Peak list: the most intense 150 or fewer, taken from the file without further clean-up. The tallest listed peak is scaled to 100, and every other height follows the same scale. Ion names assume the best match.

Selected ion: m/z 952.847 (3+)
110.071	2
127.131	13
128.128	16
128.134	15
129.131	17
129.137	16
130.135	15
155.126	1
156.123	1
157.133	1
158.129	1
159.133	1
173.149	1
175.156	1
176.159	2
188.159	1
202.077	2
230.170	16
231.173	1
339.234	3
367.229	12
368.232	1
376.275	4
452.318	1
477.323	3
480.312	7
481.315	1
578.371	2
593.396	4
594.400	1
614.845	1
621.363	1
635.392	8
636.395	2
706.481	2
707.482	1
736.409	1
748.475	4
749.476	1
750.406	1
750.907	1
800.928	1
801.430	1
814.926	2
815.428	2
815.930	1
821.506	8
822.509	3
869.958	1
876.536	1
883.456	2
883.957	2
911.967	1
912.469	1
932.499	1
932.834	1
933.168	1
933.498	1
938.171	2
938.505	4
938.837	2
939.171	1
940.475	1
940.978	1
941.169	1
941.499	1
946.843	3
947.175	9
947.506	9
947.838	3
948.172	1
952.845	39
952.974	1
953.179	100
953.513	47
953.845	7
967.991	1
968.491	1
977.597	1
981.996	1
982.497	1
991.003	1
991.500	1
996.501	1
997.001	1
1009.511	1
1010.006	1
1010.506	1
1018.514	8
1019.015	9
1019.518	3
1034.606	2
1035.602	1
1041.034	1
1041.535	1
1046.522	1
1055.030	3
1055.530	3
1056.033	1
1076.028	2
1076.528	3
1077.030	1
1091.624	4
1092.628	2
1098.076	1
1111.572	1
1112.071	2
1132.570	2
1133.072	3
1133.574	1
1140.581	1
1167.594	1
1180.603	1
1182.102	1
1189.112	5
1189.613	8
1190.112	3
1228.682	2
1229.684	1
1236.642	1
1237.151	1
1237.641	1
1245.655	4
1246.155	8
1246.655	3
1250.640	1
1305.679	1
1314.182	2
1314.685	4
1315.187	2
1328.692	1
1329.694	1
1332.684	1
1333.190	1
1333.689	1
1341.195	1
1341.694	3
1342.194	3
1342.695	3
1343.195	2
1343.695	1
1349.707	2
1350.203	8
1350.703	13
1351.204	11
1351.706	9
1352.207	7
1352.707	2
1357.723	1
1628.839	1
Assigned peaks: 110.071 (imm(H)); 127.131 (reporter ion); 128.128 (reporter ion); 128.134 (reporter ion); 129.131 (reporter ion); 129.137 (reporter ion); 130.135 (reporter ion); 230.170 (intact tag); 231.173 (intact tag isotope); 339.234 (a1); 367.229 (b1); 368.232 (b1 isotope); 376.275 (y1); 452.318 (a2); 477.323 (y2); 480.312 (b2); 481.315 (b2 isotope); 578.371 (y3); 593.396 (b3); 594.400 (b3 isotope); 614.845 (y10^2); 621.363 (b8^2); 635.392 (y4); 636.395 (y4 isotope); 706.481 (b4); 707.482 (b4 isotope); 748.475 (y5); 749.476 (y5 isotope); 750.406 (b10^2); 750.907 (b10^2 isotope); 814.926 (b11^2); 815.428 (b11^2 isotope); 815.930 (b11^2 2nd isotope); 821.506 (b5); 822.509 (b5 isotope); 876.536 (y6); 883.456 (b12^2); 883.957 (b12^2 isotope); 911.967 (b13^2); 912.469 (b13^2 isotope); 940.475 (b14^2); 940.978 (b14^2 isotope); 946.843 (precursor-H2O^3); 947.175 (precursor-NH3^3); 947.506 (precursor-NH3^3 isotope); 947.838 (precursor-NH3^3 2nd isotope); 948.172 (precursor-NH3^3 3rd isotope); 952.845 (precursor^3); 953.179 (precursor^3 isotope); 953.513 (precursor^3 2nd isotope); 953.845 (precursor^3 3rd isotope); 967.991 (y15^2); 968.491 (y15^2 isotope); 981.996 (b15-H2O^2); 982.497 (b15-H2O^2 isotope); 991.003 (b15^2); 991.500 (b15^2 isotope); 1009.511 (y16-H2O^2); 1010.006 (y16-NH3^2); 1010.506 (y16-NH3^2 isotope); 1018.514 (y16^2); 1019.015 (y16^2 isotope); 1019.518 (y16^2 2nd isotope); 1034.606 (y8); 1035.602 (y8 isotope); 1046.522 (b16-NH3^2); 1055.030 (b16^2); 1055.530 (b16^2 isotope); 1056.033 (b16^2 2nd isotope); 1076.028 (y17^2); 1076.528 (y17^2 isotope); 1077.030 (y17^2 2nd isotope); 1091.624 (y9); 1092.628 (y9 isotope); 1111.572 (b17^2); 1112.071 (b17^2 isotope); 1132.570 (y18^2); 1133.072 (y18^2 isotope); 1133.574 (y18^2 2nd isotope); 1180.603 (y19-NH3^2); 1189.112 (y19^2); 1189.613 (y19^2 isotope); 1190.112 (y19^2 2nd isotope); 1228.682 (y10); 1229.684 (y10 isotope); 1236.642 (y20-H2O^2); 1237.151 (y20-NH3^2); 1245.655 (y20^2); 1246.155 (y20^2 isotope); 1246.655 (y20^2 2nd isotope); 1357.723 (y11); 1628.839 (b11)
Assignment: (tmt)-HILLDTYREEEHGGTQIGTTK(tmt)
Confidence: 0.99
Theoretical neutral mass: 2855.5183 Da; Explained intensity: 81%; Bond coverage: 18 of 20; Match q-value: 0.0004; Observed mass: 2855.519 Da

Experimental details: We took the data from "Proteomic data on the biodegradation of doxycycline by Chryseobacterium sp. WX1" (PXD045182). The sample was prepared from Chryseobacterium sp. P567. Experimental condition: strain: WX1; material: cells; time: 24 h; medium: doxycycline degradation medium. Digest: trypsin. Which instrument and fragmentation? Orbitrap Exploris 480 and HCD.